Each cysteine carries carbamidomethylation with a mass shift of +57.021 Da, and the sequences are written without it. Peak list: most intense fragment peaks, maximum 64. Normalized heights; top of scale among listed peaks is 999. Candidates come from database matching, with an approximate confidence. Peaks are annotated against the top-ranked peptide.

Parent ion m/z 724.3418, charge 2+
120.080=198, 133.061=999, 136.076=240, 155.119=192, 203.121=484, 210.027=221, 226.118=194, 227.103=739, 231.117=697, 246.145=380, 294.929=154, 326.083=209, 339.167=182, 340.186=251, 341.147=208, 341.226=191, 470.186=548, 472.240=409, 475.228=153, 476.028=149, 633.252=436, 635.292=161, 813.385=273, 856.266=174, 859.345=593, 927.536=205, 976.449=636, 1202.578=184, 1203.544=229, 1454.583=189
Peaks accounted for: y1 +N at 133.061, y2 +I at 246.145, y4 +PE at 472.240, b2 +VM at 231.117, b7 at 813.385, b8 +Y at 976.449, a2 at 203.121, int. PQ at 226.118, int. PE at 227.103, int. PEI at 340.186, int. PQD at 341.147, int. PQDE at 470.186, int. PQDEY at 633.252, Imm-Y at 136.076
Candidates, best first:
* VMIPQDEYPEIN 90%
Molecular formula: C64H98N14O22S
Calculated monoisotopic mass: 1446.6701 Da
Precursor error: -0.7 ppm
Protein match: Splicing factor 1 (SF1, Q15637)

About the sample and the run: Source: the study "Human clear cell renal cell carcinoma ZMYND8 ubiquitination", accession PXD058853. The sample was sourced from Homo sapiens. Experimental condition: strain: HEK293T; material: cell lysate immunoprecipitate; genotype: overexpression of tagged ZMYND8, ubiquitin and SPOP. Proteolysis: trypsin. The mass spectrometer was LTQ Orbitrap Elite. Processing: isotope clusters collapsed and converted to charge 1; other peaks left as measured.